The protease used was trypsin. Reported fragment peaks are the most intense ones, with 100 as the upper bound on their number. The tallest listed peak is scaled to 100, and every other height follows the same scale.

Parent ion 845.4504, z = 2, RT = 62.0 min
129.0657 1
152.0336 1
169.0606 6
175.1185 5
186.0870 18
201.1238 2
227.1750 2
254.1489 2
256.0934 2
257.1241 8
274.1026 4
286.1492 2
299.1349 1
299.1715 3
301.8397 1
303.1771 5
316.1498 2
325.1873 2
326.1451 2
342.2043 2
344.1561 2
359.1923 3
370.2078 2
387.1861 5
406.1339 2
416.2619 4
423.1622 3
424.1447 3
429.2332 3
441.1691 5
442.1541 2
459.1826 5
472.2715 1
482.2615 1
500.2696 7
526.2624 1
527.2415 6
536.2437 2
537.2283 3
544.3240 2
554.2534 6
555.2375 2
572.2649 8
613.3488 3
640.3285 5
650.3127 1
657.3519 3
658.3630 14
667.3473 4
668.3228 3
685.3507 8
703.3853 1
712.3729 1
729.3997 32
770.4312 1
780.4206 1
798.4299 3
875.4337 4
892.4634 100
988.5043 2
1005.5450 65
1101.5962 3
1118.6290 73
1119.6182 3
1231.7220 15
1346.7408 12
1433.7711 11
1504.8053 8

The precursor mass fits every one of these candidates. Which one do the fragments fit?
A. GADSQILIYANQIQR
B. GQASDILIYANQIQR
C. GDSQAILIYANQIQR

Pick B, GQASDILIYANQIQR. Count of matched b and y ions: 15 for A, 20 for B and 14 for C.

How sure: 0.99
Peak identities:
169.06 b2-NH3
175.12 y1
186.09 b2
227.18 internal-IL
256.09 internal-ASD-H2O
257.12 b3
274.10 internal-ASD
286.15 y2-NH3
303.18 y2
316.15 internal-SDI
326.15 b4-H2O
342.20 internal-DIL
344.16 b4
370.21 internal-QIQ
387.19 internal-ASDI
416.26 y3
429.23 internal-SDIL
441.17 b5-H2O
442.15 b5-NH3
459.18 b5
544.32 y4
554.25 b6-H2O
555.24 b6-NH3
572.26 b6
657.35 a7
658.36 y5
668.32 b7-NH3
685.35 b7
712.37 y6-NH3
729.40 y6
780.42 b8-H2O
798.43 b8
875.43 y7-NH3
892.46 y7
1005.55 y8
1101.60 y9-NH3
1118.63 y9
1231.72 y10
1346.74 y11
1433.77 y12
1504.81 y13